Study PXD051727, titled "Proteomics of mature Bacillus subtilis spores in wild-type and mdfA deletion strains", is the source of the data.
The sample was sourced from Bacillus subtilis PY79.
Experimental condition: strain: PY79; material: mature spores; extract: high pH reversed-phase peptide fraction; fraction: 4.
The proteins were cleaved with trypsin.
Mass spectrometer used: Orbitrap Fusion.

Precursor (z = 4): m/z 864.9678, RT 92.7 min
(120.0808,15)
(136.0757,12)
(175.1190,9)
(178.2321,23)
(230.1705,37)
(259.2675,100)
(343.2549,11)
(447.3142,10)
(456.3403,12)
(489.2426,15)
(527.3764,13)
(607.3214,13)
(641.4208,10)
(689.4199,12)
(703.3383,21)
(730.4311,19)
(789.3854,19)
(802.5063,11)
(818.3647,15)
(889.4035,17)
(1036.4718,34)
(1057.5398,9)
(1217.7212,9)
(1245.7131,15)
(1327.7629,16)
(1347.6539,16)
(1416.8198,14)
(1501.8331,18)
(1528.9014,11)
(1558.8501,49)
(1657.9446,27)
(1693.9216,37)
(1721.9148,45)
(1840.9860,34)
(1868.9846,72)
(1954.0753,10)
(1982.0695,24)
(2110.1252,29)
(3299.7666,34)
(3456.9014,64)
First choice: (+229.16)-DSEIDK(+229.16)VIGLEIGADDYVTK(+229.16)PFSTR isolated at M+1, long shot
Labelled peaks: y1+ +R (175.1190), y5+ (607.3214), y9+ (1327.7629), b5+ (789.3854), b7+ +K(+229.16)V (1245.7131), b10+ +IGL (1528.9014), b11+ +E (1657.9446), a7+ (1217.7212), immonium F (120.0808), immonium Y (136.0757), whole tag (230.1705)